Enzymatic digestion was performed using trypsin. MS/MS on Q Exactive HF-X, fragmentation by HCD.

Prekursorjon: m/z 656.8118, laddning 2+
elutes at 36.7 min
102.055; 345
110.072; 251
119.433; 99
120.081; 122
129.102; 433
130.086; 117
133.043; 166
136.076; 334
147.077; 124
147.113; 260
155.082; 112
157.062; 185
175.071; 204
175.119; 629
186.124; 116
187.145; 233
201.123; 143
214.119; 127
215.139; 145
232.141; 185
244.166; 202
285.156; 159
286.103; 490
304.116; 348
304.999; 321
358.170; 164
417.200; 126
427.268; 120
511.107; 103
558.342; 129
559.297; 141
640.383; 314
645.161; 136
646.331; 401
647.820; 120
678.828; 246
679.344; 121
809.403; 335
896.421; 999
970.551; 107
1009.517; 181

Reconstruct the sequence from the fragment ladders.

The 2+ precursor ion, m/z 656.8118, has neutral mass 1311.609 Da.

Reading from the C-terminal end, the y series starts at water plus a proton (19.018):
y1 175.119: +156.101 = R
y2 232.141: +57.022 = G
y? 559.297: +327.156 = an unresolved gap
y? 646.331: +87.034 = S
y? 809.403: +163.072 = Y
y? 896.421: +87.018 = S
y? 1009.517: +113.096 = L/I
The gap from the last y ion to the whole peptide (MH+) is 303.10, which corresponds to an unresolved gap

b-ion ladder, read starting at the N-terminus, from a single proton (1.007):
b2 175.071: +174.064 = tentatively S + S
b3 304.116: +129.045 = E
b4 417.200: +113.084 = L/I

Reading, N- to C-terminus: [174.064]ELSYS[327.156]GR (unresolved stretches are given as masses). Any L could be I.

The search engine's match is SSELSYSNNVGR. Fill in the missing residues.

SS accounts for the 174.064 gap (calc. 174.064).
NNV accounts for the 327.156 gap (calc. 327.154).
Calculated mass 1311.606 Da; observed 1311.609 Da.

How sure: 0.99
Assignments: 102.055 [imm. E], 136.076 [imm. Y], 147.077 [a(2)], 157.062 [b(2)-H2O], 175.071 [b(2)], 175.119 [y(1)], 186.124 [int NV-CO], 201.123 [int LS], 214.119 [int NV], 232.141 [y(2)], 286.103 [b(3)-H2O], 304.116 [b(3)], 417.200 [b(4)], 559.297 [y(5)], 646.331 [y(6)], 809.403 [y(7)], 896.421 [y(8)], 1009.517 [y(9)]